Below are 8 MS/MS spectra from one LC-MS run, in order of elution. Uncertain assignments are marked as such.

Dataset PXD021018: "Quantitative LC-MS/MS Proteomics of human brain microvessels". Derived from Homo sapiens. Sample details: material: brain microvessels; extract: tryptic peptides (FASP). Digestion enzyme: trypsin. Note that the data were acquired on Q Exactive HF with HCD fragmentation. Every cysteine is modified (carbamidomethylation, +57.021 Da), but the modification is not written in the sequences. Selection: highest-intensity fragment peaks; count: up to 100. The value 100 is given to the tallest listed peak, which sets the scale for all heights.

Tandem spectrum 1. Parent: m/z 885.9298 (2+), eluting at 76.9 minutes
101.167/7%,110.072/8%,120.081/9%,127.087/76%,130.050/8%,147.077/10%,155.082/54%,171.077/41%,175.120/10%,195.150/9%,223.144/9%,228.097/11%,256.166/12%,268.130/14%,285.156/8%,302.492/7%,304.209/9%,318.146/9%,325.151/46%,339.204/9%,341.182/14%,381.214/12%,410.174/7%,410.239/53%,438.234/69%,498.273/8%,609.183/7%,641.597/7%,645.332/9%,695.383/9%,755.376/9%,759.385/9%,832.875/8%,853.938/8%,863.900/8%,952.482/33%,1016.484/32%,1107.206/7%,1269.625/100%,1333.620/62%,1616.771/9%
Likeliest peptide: GPP(ox)GLP(ox)GFP(ox)GSP(ox)GPM(ox)GIR
Match probability: 25%
Not ruled out: GPP(ox)GLP(ox)GFP(ox)GSP(ox)GP(ox)MGIR - 10%; anything else - 65%
The fragments leave the site open.
Observed mass: 1769.845 Da
Ion assignments (first sequence): y13-CH4SO 1269.625, a2 127.087, b5 438.234, y13 1333.620, b2 155.082, a5 410.239, b4 325.151, internal P(ox)G 171.077, y10-CH4SO 952.482, y10 1016.484, internal GLP(ox)G 341.182, b3 268.130, internal PP(ox)GL 381.214, y1 175.120, y7-CH4SO 695.383, internal P(ox)GF 318.146, y16 1616.771, y7 759.385, Imm-F 120.081, b8 755.376

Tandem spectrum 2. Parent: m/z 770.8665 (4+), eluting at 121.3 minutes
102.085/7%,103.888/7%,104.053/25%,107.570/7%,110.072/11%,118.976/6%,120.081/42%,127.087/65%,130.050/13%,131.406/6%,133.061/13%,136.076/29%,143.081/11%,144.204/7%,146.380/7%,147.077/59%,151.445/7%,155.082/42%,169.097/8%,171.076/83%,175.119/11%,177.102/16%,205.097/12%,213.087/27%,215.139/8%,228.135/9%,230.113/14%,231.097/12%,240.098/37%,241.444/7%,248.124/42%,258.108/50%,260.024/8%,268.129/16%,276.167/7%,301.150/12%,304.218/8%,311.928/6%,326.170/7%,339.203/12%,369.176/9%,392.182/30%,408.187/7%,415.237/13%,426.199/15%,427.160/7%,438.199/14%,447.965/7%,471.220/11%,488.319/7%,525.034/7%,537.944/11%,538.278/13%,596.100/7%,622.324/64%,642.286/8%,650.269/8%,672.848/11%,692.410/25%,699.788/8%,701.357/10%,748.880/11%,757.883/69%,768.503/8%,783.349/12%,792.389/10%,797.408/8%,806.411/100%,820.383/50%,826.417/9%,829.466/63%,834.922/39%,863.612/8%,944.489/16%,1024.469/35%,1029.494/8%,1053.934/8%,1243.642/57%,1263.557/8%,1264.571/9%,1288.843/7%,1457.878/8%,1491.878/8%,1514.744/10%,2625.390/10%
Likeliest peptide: GFP(ox)GPP(ox)GPDGLPGSM(ox)GPP(ox)GTP(ox)SVDHGFLVTR
Match probability: 35%
Not ruled out: GFP(ox)GP(ox)PGPDGLP(ox)GSMGPP(ox)GTP(ox)SVDHGFLVTR - 30%; anything else - 35%
The fragments leave the site open.
Observed mass: 3079.437 Da
Ion assignments (first sequence): y15 2+ 806.411, internal P(ox)G 171.076, y14 2+ 757.883, internal GP-CO 127.087, y11 2+ 622.324, y7 829.466, y11 1243.642, Imm-F 120.081, internal GP 155.082, y16 2+ 834.922, b11 1024.469, internal PD 213.087, Imm-M 104.053, y6 692.410, a2 177.102, internal P(ox)GP 268.129, y8 944.489, internal P(ox)GPP(ox)G 438.199, y15 3+ iso1 538.278, y7 2+ 415.237, b2 205.097, y15 3+ 537.944, y12 2+ 672.848, y1 175.119, internal P(ox)G-CO 143.081, Imm-H 110.072, y14-H2O 2+ 748.880, y14 1514.744, y13 2+ 701.357, internal PP(ox)GT 369.176, y16-NH3 2+ 826.417, b7 642.286, y15-H2O 2+ 797.408, y4 488.319, y2 276.167

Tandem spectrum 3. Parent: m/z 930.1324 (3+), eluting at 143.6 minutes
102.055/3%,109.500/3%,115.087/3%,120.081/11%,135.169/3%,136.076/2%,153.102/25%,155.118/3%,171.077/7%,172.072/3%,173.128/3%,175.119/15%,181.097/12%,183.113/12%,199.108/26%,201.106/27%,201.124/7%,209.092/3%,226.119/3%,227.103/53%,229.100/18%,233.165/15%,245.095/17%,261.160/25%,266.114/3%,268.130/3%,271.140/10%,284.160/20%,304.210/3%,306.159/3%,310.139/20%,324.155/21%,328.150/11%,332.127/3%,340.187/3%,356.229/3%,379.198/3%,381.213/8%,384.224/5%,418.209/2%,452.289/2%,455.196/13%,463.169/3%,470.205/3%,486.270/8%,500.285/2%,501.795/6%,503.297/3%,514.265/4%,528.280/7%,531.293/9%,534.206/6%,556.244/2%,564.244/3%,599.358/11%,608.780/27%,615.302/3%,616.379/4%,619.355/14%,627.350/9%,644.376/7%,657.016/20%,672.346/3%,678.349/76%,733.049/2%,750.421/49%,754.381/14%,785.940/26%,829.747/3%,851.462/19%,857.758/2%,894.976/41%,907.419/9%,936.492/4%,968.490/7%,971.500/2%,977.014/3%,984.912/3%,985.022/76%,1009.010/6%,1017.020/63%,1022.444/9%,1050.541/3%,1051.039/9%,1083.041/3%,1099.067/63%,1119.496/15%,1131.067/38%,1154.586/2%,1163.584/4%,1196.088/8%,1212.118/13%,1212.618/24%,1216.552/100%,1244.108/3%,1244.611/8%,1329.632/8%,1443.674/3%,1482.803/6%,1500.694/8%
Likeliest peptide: LSTPEPMPM(ox)SMAPITGENIRPFISR
Match probability: 90%
Not ruled out: LSTPEPMP(ox)MSMAPITGENIRPFISR - 5%
The fragments leave the site open.
Bonds covered: 12 of 24
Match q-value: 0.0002
Observed mass: 2787.375 Da
Ion assignments (first sequence): y18-CH4SO 2+ 985.022, y18 2+ 1017.020, y20-CH4SO 2+ 1099.067, y13 2+ 750.421, y16 2+ 894.976, y20 2+ 1131.067, y14 2+ 785.940, y22-CH4SO 2+ iso1 1212.618, internal PEP 324.155, b3-H2O 284.160, internal TPE-H2O 310.139, y15 2+ 851.462, y1 175.119, y5 619.355, internal PEPM 455.196, y22-CH4SO 2+ 1212.118, b2-H2O 183.113, Imm-F 120.081, internal TPE 328.150, y22 2+ iso1 1244.611, b4-H2O 381.213, y24-NH3 2+ 1329.632, b2 201.124, y17 2+ 968.490, internal PM(ox)SMA 534.206, y13-NH3 1482.803, y8 2+ 501.795, y17-CH4SO 2+ 936.492, internal PM(ox)S 332.127, Imm-E 102.055, y22 2+ 1244.108, y22 3+ 829.747, internal MPM(ox)S 463.169, a2 173.128

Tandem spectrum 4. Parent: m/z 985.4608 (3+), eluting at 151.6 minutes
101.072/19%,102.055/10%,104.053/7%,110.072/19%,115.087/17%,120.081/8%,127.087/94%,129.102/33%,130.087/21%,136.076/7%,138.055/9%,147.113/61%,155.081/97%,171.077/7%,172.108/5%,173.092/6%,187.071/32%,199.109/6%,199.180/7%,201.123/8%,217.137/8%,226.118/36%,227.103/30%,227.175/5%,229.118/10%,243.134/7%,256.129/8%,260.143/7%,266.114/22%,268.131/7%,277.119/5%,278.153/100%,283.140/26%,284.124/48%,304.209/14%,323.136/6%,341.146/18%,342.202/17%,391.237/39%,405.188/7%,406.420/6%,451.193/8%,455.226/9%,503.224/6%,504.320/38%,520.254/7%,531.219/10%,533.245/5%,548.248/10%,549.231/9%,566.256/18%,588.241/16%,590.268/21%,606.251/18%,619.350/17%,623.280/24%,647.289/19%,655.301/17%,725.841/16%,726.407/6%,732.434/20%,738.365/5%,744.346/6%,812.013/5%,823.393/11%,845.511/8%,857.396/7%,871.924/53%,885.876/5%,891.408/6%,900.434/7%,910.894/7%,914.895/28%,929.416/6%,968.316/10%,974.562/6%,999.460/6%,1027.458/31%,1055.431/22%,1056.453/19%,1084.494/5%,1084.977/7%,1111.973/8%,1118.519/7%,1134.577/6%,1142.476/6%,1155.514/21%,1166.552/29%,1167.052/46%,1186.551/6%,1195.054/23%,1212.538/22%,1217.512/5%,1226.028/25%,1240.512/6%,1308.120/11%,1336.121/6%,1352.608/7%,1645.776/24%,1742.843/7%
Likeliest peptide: GPEGPQGPP(ox)GHQGPP(ox)GPDECEILDIIMK
Match probability: 70%
Not ruled out: anything else - 30%
Observed mass: 2953.361 Da
Ion assignments: y2 278.153, b2 155.081, a2 127.087, y1 147.113, y15 2+ 871.924, b3 284.124, y21 2+ iso1 1167.052, y3 391.237, y4 504.320, internal PQ 226.118, y1-H2O 129.102, internal EG 187.071, b11 1027.458, internal PE 227.103, y21 2+ 1166.552, internal GPQ 283.140, b24 2+ 1226.028, y14 1645.776, b7 623.280, y22 2+ 1195.054, b21 2+ 1055.431, b13 1212.538, b3-H2O 266.114, y1-NH3 130.087, b12 1155.514, internal PP(ox)GHQG 590.268, y6 732.434, Imm-H 110.072, Imm-Q 101.072, b6 566.256, b4 341.146, b7-NH3 606.251, internal ILD 342.202, b14 2+ 655.301, y5 619.350, y14 2+ 823.393, internal LD 229.118, b6-H2O 548.248, Imm-E 102.055, b6-NH3 549.231, y7 845.511, internal LD-CO 201.123, a3 256.129, b22 2+ 1111.973, internal EI 243.134, y2-H2O 260.143, internal GPP(ox) 268.131, y15 1742.843, b19 2+ 910.894, y16 2+ 900.434, internal P(ox)G 171.077, Imm-M 104.053, internal PP(ox)GH 405.188, internal IL-CO 199.180, y8 974.562, b4-H2O 323.136, a11 999.460, y25 2+ 1336.121, y9 1134.577, internal PE-CO 199.109, y22-NH3 2+ 1186.551, internal IL 227.175, y12 2+ 738.365, internal PP(ox)GHQ 533.245, b24-NH3 2+ 1217.512

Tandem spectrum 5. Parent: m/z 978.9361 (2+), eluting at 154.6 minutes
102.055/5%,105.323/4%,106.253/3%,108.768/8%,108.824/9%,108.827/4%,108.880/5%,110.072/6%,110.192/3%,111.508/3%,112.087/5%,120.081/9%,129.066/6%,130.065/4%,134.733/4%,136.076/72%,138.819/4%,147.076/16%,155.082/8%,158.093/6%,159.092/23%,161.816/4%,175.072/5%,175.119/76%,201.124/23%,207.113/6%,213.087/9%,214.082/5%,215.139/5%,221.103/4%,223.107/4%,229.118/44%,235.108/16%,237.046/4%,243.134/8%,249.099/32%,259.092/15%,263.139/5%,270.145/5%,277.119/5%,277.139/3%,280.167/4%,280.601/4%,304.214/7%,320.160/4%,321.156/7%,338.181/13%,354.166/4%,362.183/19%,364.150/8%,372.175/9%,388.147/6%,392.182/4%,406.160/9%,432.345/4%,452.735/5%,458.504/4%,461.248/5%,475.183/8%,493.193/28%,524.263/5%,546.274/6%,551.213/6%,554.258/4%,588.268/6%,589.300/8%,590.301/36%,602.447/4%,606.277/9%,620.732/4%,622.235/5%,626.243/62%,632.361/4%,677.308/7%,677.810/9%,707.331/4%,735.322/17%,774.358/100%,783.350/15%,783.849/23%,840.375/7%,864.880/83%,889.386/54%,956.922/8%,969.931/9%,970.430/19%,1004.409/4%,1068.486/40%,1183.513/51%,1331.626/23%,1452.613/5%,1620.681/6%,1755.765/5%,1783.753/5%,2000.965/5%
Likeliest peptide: VEYPDLTIDDSYWYR, carrying a sodium ion in place of a proton (+21.982 Da) at an undetermined site
Match probability: 90%
Observed mass: 1955.858 Da
Ion assignments: y5 774.358, y13 2+ 864.880, y1 175.119, Imm-Y 136.076, b5 626.243, y6 889.386, b10 1183.513, b2 229.118, b9 1068.486, a2 201.124, y12 2+ iso1 783.849, y10 1331.626, Imm-W 159.092, prec-NH3 2+ 970.430, y12 2+ 783.350, y2 338.181, prec-H2O 2+ 969.931, b7 840.375, y2-NH3 321.156, internal PD(na)LTID 677.308, y1-NH3 158.093, Imm-R-NH3 112.087, Imm-E 102.055, internal LT 215.139, y3 524.263, y7 1004.409, b3 392.182

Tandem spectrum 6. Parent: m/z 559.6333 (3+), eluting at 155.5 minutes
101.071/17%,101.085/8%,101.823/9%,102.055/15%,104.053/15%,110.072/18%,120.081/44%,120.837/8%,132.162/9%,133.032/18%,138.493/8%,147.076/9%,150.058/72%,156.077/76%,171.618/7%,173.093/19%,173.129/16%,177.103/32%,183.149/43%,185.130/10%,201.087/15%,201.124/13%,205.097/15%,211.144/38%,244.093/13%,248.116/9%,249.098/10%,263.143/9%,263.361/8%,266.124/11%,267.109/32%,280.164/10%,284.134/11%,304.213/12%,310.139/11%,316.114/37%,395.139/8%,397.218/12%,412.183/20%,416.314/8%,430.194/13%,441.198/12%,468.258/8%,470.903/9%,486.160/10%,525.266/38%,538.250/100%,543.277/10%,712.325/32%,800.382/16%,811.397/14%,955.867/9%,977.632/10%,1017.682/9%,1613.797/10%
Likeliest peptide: AEQTILPLVDEALQH
Match probability: 99%
Bonds covered: 9 of 14
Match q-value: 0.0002
Observed mass: 1675.878 Da
Ion assignments: y1 156.077, b5-H2O 525.266, internal DEA 316.114, y6 712.325, y2-NH3 267.109, b4-H2O 412.183, a2 173.093, Imm-H 110.072, Imm-Q 101.071, Imm-E 102.055, b2 201.087, y7 811.397, b4 430.194, y3 397.218, y2-H2O 266.124, y2 284.134, b5 543.277, y4 468.258

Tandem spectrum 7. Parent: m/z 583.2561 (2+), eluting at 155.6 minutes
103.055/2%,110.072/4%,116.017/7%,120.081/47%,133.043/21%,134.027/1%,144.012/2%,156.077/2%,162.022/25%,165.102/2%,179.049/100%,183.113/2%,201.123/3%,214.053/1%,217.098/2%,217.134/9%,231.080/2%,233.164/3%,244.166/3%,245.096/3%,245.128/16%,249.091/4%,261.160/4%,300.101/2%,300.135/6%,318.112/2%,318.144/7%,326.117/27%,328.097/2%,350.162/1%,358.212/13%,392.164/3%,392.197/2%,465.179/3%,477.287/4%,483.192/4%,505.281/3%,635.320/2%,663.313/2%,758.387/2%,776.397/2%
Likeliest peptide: FSTM(ox)PFLFC
Match probability: 60%
Not ruled out: anything else - 40%
Observed mass: 1164.498 Da
Ion assignments: y1 179.049, Imm-F 120.081, y2 326.117, Imm-C(cam) 133.043, internal PF 245.128, internal PFL 358.212, internal PF-CO 217.134, b3-H2O 318.144, internal TM(ox) 249.091, b4 483.192, internal FL 261.160, b4-H2O 465.179, internal FL-CO 233.164, internal M(ox)P 245.096, internal PFLF 505.281, internal M(ox)PF 392.164, internal TM(ox)-H2O 231.080, b2-H2O 217.098, b7-CH4SO 776.397, b6-CH4SO 663.313

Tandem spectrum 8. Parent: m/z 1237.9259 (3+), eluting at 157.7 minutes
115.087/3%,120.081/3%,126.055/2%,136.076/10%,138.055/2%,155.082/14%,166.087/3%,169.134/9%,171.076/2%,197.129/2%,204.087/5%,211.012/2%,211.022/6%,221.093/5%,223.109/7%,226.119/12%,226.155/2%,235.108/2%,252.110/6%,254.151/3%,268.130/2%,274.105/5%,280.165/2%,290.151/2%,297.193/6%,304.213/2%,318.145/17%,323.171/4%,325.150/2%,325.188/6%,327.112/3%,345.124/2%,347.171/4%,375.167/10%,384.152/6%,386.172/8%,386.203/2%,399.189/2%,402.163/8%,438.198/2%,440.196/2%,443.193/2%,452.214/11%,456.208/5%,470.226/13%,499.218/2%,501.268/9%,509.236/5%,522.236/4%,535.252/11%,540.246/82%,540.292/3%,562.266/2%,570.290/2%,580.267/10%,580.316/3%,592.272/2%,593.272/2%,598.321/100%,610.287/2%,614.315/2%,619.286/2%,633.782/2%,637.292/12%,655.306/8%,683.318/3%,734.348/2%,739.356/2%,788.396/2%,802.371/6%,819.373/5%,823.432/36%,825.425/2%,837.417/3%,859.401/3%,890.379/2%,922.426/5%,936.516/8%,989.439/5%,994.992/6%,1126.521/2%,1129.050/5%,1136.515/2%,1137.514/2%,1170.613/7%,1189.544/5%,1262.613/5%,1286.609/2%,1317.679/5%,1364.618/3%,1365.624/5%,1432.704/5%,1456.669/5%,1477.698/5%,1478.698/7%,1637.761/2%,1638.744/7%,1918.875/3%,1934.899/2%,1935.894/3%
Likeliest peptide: TGDAGPVGPP(ox)GP(ox)PGPP(ox)GP(ox)PGPPSAGFDFSFLPQPPQEK
Match probability: 30%
Not ruled out: anything else - 70%
Observed mass: 3710.756 Da
Ion assignments: y5 598.321, y7 823.432, b8-H2O 637.292, internal AGP 226.119, internal PP(ox)GP(ox)PG 535.252, internal PPQE 452.214, b7-H2O 580.267, y4 501.268, y8 936.516, b5 402.163, b8 655.306, y10 1170.613, b5-H2O 384.152, internal AGPV 325.188, y18 2+ 994.992, b17 1456.669, b14 1189.544, b11 922.426, y11 1317.679, y12 1432.704, b3 274.105, internal PQP 323.171, internal GPV 254.151, Imm-F 120.081, y5-H2O 580.316, internal GPP(ox) 268.130, internal GPP(ox)G 325.150, internal P(ox)GP(ox)PG 438.198, b15 1286.609, y3-H2O 386.203, b6 499.218, b9-H2O 734.348